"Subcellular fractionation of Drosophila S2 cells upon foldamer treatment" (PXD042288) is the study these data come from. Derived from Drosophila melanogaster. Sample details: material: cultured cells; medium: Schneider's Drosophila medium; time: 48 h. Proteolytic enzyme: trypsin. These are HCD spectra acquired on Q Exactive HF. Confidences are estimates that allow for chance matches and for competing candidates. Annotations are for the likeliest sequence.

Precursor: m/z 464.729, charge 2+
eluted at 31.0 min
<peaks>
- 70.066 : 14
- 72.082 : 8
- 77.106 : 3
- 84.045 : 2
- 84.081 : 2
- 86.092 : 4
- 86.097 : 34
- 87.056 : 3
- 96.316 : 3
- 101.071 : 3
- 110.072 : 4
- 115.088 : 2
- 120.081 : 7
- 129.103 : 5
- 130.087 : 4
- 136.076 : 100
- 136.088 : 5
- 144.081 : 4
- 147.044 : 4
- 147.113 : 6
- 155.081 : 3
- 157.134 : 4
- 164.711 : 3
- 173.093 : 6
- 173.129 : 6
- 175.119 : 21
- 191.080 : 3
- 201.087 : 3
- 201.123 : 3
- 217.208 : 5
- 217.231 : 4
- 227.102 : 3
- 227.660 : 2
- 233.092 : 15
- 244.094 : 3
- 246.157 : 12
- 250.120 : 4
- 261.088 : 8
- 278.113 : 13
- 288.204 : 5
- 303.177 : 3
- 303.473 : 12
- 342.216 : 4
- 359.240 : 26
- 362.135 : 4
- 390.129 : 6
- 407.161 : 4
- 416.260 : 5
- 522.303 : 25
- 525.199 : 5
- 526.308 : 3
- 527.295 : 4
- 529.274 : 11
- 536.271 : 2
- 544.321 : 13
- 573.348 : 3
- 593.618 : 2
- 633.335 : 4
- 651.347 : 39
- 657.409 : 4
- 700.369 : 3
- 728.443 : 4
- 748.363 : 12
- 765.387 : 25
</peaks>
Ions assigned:
- 175.119: y1
- 246.157: y2
- 359.240: y3
- 522.303: y4
- 651.347: y5
- 765.387: y6
- 278.113: b2
- 407.161: b3
- 342.216: y3-NH3
- 633.335: y5-H2O
- 748.363: y6-NH3
- 261.088: b2-NH3
- 390.129: b3-NH3
- 250.120: a2
- 244.094: int. NE
- 84.045: E-H2O immonium
- 86.097: L/I immonium
- 87.056: N immonium
- 136.076: Y immonium
Best hit: YNEYLAR 99%
PTMs: none
Calculated monoisotopic mass: 927.4450 Da
Bonds covered: 6 of 6
Protein's organism: Drosophila melanogaster
Neutral mass: 927.443 Da
Order taken from the database: none